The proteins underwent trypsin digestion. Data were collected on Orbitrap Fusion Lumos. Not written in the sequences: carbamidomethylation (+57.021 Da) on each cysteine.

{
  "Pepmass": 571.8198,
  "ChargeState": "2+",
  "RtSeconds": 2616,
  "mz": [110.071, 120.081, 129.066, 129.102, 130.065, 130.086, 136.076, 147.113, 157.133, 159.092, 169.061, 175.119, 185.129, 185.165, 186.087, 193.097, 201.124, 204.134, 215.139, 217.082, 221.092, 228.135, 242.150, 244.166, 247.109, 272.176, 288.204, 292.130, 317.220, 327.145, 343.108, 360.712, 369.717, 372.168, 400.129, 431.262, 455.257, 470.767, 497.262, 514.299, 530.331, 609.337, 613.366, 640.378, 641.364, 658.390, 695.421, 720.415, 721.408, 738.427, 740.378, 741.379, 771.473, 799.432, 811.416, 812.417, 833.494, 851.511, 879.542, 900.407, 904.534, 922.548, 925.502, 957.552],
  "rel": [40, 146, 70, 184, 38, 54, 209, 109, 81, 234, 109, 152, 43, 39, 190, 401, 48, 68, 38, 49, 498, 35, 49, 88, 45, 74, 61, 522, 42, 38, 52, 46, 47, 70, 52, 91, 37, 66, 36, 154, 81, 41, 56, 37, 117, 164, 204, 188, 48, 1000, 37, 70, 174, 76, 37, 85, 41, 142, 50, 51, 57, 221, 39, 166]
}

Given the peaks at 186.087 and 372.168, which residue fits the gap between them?
The spacing of 186.081 matches tryptophan (W), whose residue mass is 186.079.

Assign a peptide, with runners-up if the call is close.
GQWIQVNLGK (prob. 0.99)

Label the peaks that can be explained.
159.092 [imm W] | 186.087 [b2+] | 129.102 [y1-H2O+] | 771.473 [y7+] | 957.552 [y8+] | 658.390 [y6+] | 641.364 [y6-NH3+] | 169.061 [b2-NH3+] | 147.113 [y1+] | 431.262 [y4+] | 530.331 [y5+] | 372.168 [b3+] | 204.134 [y2+] | 470.767 [y8-NH3++] | 130.086 [y1-NH3+] | 317.220 [y3+]

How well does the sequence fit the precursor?
Calculation gives m/z 571.8195, hence an error of +0.6 ppm.